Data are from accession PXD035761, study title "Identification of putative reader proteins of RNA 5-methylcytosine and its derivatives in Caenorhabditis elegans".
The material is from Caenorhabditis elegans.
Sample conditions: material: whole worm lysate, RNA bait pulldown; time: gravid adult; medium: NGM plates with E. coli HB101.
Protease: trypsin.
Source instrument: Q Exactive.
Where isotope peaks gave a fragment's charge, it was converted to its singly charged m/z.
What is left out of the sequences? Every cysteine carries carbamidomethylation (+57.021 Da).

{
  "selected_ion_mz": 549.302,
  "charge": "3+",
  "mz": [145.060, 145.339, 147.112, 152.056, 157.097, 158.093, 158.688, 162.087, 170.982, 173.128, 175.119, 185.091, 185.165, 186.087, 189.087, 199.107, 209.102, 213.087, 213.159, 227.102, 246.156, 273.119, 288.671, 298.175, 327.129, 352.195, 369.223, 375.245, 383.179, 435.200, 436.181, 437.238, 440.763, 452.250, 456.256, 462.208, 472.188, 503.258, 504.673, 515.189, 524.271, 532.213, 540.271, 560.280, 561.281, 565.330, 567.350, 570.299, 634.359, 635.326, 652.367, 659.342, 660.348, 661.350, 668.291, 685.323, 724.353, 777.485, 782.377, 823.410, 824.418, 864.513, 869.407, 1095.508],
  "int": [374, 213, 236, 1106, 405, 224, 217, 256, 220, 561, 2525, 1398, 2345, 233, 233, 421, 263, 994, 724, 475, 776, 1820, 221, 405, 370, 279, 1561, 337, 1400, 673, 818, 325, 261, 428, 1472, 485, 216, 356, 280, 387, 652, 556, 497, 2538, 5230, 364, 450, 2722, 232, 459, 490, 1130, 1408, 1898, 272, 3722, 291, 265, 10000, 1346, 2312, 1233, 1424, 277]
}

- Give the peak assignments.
  175.119 → y1
369.223 → y3
456.256 → y4
570.299 → y5
685.323 → y6
782.377 → y7
869.407 → y8
540.271 → y10^2
213.159 → b2
567.350 → b5
777.485 → b7
864.513 → b8
158.093 → y1-NH3
352.195 → y3-NH3
668.291 → y6-NH3
383.179 → y7-NH3^2
185.165 → a2
157.097 → int. SP-CO
185.091 → int. SP
199.107 → int. PE-CO
213.087 → int. PD
227.102 → int. PE
298.175 → int. PLS
327.129 → int. PDN
437.238 → int. PEPL
452.250 → int. KPEP
524.271 → int. PEPLS

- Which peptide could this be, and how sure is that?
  {"VIKPEPLSPDNSPPR": "99%"}